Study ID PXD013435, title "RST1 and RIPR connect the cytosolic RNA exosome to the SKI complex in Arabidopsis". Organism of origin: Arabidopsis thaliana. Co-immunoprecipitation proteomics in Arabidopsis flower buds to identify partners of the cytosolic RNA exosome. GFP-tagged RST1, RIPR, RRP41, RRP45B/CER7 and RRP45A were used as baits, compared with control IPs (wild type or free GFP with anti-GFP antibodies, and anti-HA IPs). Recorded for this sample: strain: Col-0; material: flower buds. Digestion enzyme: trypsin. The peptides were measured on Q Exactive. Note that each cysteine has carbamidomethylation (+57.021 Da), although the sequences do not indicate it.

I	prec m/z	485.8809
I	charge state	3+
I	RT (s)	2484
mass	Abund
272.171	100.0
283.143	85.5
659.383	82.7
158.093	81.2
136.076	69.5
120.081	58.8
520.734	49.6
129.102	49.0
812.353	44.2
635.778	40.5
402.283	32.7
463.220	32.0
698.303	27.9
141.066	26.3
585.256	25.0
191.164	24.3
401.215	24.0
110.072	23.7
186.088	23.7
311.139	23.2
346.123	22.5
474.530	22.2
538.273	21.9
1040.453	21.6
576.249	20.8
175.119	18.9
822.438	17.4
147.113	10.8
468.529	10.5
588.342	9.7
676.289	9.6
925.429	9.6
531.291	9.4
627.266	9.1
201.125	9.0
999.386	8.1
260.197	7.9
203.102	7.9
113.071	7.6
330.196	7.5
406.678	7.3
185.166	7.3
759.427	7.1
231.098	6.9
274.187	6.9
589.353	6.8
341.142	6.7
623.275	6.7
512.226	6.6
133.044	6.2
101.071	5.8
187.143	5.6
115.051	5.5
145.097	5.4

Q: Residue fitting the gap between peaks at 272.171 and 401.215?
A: Difference 129.044, in line with glutamate (E) (residue mass 129.043).

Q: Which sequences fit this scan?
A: {"NATEDLNCHEPR": "99%"}

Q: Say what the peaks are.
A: 110.072 -> H immonium, 133.044 -> C(cam) immonium, 158.093 -> a2, 175.119 -> y1, 186.088 -> b2, 203.102 -> int TE-CO, 231.098 -> int TE, 272.171 -> y2, 341.142 -> y5-NH3++, 346.123 -> int TED, 401.215 -> y3, 406.678 -> y6++, 463.220 -> y7++, 512.226 -> y8-NH3++, 520.734 -> y8++, 538.273 -> y4, 576.249 -> y9-H2O++, 585.256 -> y9++, 627.266 -> b6-NH3, 635.778 -> y10++, 698.303 -> y5, 812.353 -> y6, 925.429 -> y7, 1040.453 -> y8

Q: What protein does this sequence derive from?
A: Uncharacterized protein T1G12.19 (T1G12.19, Q9CA03), residues 379 to 390 (other genes whose proteins hold it: 5).